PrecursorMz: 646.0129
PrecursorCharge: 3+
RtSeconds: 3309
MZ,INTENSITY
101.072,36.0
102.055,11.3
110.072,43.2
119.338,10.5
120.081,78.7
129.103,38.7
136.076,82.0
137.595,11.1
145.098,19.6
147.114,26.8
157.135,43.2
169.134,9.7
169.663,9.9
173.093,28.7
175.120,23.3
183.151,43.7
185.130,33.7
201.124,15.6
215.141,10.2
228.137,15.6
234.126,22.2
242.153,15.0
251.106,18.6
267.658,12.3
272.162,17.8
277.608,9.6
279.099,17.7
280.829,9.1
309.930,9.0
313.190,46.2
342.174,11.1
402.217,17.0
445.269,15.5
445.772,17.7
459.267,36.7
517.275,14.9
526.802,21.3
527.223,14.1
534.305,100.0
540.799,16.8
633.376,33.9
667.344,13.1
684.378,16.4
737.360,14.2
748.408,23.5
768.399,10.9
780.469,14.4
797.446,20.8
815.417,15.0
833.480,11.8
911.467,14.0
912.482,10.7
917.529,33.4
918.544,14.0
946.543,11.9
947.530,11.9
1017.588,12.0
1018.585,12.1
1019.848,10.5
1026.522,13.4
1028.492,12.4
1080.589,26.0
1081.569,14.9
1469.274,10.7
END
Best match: LNNVKDIIDYDVPVYR
Posterior probability: 99%
Modifications: none
Chemical formula: C88H138N22O27
Monoisotopic mass: 1935.0102 Da
Error: +3.5 ppm
Backbone bonds with an ion: 9 of 15
From protein: Large ribosomal subunit protein mL38 (MRPL35, Q06678)
Position in protein: 125-140
Order not shown by the fragments: L1-N2, V4-D6, I8-D9, P13-Y15
Annotation: 136.08 = imm(Y) | 175.12 = y1 | 228.14 = b2 | 267.66 = y4^2 | 342.17 = b3 | 459.27 = internal VPVY | 517.28 = y4-NH3 | 534.31 = y4 | 633.38 = y5 | 667.34 = b6-NH3 | 684.38 = b6 | 748.41 = y6 | 797.45 = b7 | 911.47 = y7

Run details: The sample under study is from Saccharomyces cerevisiae. Sample details: material: mitochondria; genotype: wild type; method: Orbitrap Exploris 480, DDA positive mode. Enzyme: trypsin. How were the ions fragmented? By HCD.